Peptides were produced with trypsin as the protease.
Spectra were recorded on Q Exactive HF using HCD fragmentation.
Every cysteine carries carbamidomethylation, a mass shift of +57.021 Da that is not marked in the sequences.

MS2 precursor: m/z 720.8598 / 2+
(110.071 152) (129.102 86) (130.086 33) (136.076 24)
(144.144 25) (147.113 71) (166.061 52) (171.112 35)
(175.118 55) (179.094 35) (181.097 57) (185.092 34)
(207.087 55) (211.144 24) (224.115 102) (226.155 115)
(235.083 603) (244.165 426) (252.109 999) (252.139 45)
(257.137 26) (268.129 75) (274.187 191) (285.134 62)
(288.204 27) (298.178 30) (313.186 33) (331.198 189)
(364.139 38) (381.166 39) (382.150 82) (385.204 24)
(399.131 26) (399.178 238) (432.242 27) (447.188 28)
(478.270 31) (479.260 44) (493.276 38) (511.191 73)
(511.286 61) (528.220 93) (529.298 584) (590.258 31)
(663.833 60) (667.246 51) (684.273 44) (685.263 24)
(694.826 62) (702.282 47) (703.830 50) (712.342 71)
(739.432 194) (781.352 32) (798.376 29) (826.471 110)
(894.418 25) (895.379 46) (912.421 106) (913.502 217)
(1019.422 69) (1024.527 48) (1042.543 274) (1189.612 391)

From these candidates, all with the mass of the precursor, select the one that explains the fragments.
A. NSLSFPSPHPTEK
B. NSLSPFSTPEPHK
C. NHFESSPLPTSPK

C = NHFESSPLPTSPK. Matched b and y ions: 2 for A, 2 for B and 16 for C.

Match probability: 99%
Peak labels:
110.071 → imm H
129.102 → y1-H2O
130.086 → y1-NH3
147.113 → y1
185.092 → int(SP)
211.144 → int(PL)
224.115 → a2
226.155 → y2-H2O
235.083 → b2-NH3
244.165 → y2
252.109 → b2
257.137 → int(HF-CO)
285.134 → int(HF)
298.178 → int(SPL)
313.186 → y3-H2O
331.198 → y3
381.166 → b3-H2O
382.150 → b3-NH3
399.178 → b3
432.242 → y4
511.191 → b4-NH3
511.286 → y5-H2O
528.220 → b4
529.298 → y5
663.833 → y12^2
684.273 → b6-H2O
685.263 → b6-NH3
702.282 → b6
712.342 → parent-NH3^2
739.432 → y7
826.471 → y8
894.418 → b8-H2O
912.421 → b8
913.502 → y9
1024.527 → y10-H2O
1042.543 → y10
1189.612 → y11